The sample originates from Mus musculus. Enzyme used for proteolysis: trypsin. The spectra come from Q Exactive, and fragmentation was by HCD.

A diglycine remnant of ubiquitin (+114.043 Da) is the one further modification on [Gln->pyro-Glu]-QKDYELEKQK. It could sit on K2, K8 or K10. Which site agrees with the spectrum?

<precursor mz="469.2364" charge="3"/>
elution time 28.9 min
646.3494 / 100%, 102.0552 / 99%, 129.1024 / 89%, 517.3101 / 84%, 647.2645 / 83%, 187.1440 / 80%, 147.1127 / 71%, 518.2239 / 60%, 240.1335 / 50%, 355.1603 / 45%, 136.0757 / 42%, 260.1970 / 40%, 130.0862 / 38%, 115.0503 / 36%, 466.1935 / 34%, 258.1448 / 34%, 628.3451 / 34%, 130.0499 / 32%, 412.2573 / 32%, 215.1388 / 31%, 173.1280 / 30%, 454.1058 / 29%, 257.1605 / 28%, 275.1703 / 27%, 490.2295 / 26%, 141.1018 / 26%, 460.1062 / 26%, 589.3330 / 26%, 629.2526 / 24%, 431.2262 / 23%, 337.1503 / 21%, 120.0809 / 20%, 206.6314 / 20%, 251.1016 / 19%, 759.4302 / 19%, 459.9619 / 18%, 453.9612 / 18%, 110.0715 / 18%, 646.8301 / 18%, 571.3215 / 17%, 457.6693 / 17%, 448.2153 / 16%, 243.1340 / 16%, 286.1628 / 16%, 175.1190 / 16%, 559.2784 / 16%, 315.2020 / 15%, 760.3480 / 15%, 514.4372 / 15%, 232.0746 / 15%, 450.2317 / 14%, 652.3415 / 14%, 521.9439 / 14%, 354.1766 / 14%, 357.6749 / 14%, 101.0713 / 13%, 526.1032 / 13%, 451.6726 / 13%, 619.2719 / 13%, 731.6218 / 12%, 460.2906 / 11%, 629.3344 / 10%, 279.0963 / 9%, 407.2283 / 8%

K8 is the site: [Gln->pyro-Glu]-QKDYELEK[GG]QK. The fragment evidence, y1+ at 147.1127 and y2+ at 275.1703, agrees with K8 but not with K10. The evidence from y3+ at 517.3101, y4+ at 646.3494 and b5+ at 647.2645 fits K8 and not K2.

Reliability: 99%
Peaks accounted for:
* 646.35 = y4+
* 102.06 = immonium E
* 129.10 = y1-H2O+
* 517.31 = y3+
* 647.26 = b5+
* 147.11 = y1+
* 518.22 = b4+
* 240.13 = b2+
* 355.16 = b3+
* 136.08 = immonium Y
* 130.09 = y1-NH3+
* 258.14 = y2-NH3+
* 628.35 = y4-H2O+
* 215.14 = internal EL-CO
* 257.16 = y2-H2O+
* 275.17 = y2+
* 490.23 = a4+
* 629.25 = b5-H2O+
* 337.15 = b3-H2O+
* 251.10 = b4-NH3++
* 759.43 = y5+
* 243.13 = internal EL
* 760.35 = b6+
* 101.07 = immonium Q
* 619.27 = a5+
* 279.10 = internal DY